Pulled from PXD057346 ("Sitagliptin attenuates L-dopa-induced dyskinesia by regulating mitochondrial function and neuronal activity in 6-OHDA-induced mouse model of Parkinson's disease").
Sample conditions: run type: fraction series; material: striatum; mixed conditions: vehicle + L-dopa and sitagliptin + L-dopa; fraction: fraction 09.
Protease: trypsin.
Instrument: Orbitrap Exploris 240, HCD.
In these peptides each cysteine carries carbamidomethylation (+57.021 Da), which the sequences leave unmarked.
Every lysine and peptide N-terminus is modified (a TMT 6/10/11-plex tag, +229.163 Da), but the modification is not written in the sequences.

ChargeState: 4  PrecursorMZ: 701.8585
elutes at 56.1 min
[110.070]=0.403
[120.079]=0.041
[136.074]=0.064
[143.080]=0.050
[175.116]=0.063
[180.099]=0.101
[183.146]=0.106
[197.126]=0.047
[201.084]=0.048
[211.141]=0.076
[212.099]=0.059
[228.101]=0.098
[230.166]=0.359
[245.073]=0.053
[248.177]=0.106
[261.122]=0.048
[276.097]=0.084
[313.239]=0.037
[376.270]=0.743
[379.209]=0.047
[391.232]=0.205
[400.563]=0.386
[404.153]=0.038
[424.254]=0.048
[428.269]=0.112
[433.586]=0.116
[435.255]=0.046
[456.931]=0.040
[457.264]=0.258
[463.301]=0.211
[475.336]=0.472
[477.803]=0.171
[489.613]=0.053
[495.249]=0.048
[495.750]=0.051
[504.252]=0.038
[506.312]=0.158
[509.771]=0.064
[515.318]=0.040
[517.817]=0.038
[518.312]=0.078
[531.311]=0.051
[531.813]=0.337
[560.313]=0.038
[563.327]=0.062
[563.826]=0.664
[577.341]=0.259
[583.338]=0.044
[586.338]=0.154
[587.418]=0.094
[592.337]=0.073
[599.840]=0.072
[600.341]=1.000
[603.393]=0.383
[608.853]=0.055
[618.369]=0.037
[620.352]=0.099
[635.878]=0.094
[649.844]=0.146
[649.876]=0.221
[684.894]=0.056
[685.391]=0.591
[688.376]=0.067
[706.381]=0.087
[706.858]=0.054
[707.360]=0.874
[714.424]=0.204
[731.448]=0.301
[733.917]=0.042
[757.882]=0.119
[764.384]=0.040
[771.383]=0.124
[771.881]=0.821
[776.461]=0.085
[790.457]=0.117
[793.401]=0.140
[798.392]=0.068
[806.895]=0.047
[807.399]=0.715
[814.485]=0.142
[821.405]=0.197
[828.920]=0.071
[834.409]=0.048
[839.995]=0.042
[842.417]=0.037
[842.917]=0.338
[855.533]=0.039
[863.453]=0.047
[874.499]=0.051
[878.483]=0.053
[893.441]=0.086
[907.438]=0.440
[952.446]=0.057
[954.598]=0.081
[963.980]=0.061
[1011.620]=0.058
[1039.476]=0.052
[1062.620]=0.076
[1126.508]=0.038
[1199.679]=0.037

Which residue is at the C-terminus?
K, that is, lysine.

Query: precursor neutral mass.
2803.405 Da, from (m/z − 1.00728) × 4.

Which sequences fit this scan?
1) KNPGVGN[Deamidated]GDDEAAELM[Oxidation]QQVK (very likely)

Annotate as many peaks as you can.
143.080 (int. AA), 201.084 (int. EA), 212.099 (int. NP), 230.166 (cleaved tag), 245.073 (int. DE), 261.122 (int. LM[Oxidation]), 276.097 (int. M[Oxidation]Q), 376.270 (y1), 404.153 (int. M[Oxidation]QQ), 428.269 (b4++), 475.336 (y2), 477.803 (b5++), 506.312 (b6++), 563.826 (b7++), 587.418 (b1), 592.337 (b8++), 603.393 (y3), 649.844 (b9++), 707.360 (b10++), 714.424 (y4-NH3), 731.448 (y4), 771.881 (b11++), 798.392 (b12-H2O++), 807.399 (b12++), 814.485 (y5-CH4SO), 834.409 (b13-NH3++), 842.917 (b13++), 855.533 (b4), 878.483 (y5), 907.438 (b14++), 954.598 (b5), 963.980 (b15++), 1011.620 (b6)

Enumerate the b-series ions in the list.
b1, b4, b5, b6, b7, b8, b9, b10, b11, b12, b13, b14 and b15.

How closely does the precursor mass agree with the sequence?
The error is -20.7 ppm relative to the theoretical m/z of 701.8730.

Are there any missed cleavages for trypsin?
1 missed: after K1.

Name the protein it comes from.
Microtubule-associated protein RP/EB family member 1 (Mapre1, Q61166), residues 182 to 201.